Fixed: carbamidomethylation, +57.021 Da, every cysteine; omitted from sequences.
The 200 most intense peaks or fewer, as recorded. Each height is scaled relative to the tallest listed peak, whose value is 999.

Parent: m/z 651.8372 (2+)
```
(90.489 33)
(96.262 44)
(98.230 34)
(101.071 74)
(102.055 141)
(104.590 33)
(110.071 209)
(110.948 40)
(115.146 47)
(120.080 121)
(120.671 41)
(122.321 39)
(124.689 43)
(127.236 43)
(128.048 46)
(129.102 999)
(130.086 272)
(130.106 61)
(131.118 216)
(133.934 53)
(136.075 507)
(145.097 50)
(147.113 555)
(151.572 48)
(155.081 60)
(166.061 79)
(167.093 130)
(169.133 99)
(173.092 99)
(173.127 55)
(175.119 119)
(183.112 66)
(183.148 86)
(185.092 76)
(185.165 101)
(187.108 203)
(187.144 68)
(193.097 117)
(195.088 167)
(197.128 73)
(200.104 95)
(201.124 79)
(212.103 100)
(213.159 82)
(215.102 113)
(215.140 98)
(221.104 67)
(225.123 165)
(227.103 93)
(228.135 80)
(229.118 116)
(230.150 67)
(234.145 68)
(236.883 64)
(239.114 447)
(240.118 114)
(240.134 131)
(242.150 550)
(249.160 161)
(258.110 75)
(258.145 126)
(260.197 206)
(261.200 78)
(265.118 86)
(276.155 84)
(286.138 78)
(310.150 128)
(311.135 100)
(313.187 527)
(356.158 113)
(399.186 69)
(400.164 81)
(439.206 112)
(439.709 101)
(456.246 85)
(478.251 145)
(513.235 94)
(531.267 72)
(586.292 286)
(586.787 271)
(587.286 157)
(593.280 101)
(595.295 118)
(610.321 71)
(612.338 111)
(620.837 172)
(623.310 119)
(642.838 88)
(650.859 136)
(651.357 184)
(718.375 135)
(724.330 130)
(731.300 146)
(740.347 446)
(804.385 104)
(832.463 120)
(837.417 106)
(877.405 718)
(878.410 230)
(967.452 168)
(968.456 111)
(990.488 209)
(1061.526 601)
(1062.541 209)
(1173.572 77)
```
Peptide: IQAIHFDTTEK
Conf.: 99%
Elemental formula: C58H91N15O19; Calculated mass: 1301.6616 Da; Mass error: -1.3 ppm; Matched intensity: 46%; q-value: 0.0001; Precursor neutral mass: 1301.660 Da; Order taken from the database: none
Peak annotations: Q immonium = 101.071, E immonium = 102.055, H immonium = 110.071, F immonium = 120.080, y1-H2O = 129.102, y1-NH3 = 130.086, y1-H2O M+1 = 130.106, y1 = 147.113, b2-NH3 = 225.123, b2 = 242.150, y2-H2O = 258.145, y2 = 276.155, b3 = 313.187, HFD internal = 400.164, y7²⁺ = 439.206, y7²⁺ M+1 = 439.709, y4 = 478.251, y9²⁺ = 531.267, y10-H2O²⁺ = 586.292, y5 = 593.280, y10²⁺ = 595.295, p-H2O²⁺ = 642.838, y6 = 740.347, y7 = 877.405, y7 M+1 = 878.410, y8 = 990.488, y9 = 1061.526

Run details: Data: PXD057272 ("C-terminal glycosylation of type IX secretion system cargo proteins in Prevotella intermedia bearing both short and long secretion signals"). Sample organism: Prevotella intermedia ATCC 25611 = DSM 20706. Recorded for this sample: strain: ATCC 25611; medium: brain-heart infusion and tryptic soy broth with hemin, vitamin K and cysteine; time: 24 h growth. Peptides were generated by digestion with trypsin. Instrument: Orbitrap Fusion Lumos.